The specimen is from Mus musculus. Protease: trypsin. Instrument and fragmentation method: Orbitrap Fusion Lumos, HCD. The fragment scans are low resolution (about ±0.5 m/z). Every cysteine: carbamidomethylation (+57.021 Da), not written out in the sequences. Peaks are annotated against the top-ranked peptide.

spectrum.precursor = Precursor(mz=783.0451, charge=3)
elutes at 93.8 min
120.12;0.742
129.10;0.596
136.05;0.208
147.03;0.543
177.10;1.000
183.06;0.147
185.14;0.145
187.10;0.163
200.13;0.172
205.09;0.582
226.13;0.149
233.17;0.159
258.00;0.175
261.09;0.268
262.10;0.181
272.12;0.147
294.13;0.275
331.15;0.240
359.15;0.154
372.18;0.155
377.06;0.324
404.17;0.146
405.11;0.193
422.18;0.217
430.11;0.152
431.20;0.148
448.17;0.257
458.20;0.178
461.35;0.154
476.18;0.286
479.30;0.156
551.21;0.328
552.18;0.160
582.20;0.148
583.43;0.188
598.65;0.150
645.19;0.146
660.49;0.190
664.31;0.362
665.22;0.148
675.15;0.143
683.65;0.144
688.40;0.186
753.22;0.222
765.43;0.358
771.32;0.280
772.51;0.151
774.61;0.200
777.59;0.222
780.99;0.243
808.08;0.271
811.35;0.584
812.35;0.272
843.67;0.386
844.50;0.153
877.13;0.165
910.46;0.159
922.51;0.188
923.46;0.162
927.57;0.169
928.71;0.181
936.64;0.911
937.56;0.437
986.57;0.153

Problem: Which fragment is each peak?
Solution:
147.03,y1 +K
294.13,y2 +F
422.18,y3 +Q
551.21,y4 +E
664.31,y5 +L
811.35,y6 +F
808.08,y15++
843.67,y16++ +A
936.64,y18++ +GE
205.09,b2 +GF
377.06,b4 +GD
476.18,b5 +V
582.20,b13++
129.10,y1-H2O
404.17,y3-H2O
405.11,y3-NH3
479.30,b11-H2O++
177.10,a2
448.17,a5
120.12,immonium F
552.18,y4 13C
665.22,y5 13C
812.35,y6 13C

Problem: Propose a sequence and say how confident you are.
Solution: GFGDVGEAKGGSTTGSQFLEQFK (prob. 0.99)

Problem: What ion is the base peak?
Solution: mz=177.10; ion=a2; description=the first 2 residues (GF), charge 1+, minus CO